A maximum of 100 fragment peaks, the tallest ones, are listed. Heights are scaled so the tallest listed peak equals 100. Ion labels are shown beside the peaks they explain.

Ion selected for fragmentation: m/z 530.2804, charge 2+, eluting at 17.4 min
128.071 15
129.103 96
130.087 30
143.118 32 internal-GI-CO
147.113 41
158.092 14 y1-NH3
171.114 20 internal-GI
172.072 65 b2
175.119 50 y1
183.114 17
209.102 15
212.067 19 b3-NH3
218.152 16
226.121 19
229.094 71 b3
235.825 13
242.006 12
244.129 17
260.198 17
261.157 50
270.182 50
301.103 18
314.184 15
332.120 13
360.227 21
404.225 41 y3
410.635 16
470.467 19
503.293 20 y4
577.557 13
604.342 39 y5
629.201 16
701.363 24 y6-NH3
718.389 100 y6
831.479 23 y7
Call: NGGINTVTQR, 99%
Mods: none | Chemical formula: C42H74N16O16 | Bond coverage: 7 of 9 | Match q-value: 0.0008 | Residues the ladder does not order: N1-G2, T8-Q9

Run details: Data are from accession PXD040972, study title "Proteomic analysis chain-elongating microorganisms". Sample details: organism: Clostridium kluyveri-dominated enrichment culture; material: cell pellet; medium: mineral medium. The digestion used trypsin. Setup: Q Exactive, HCD.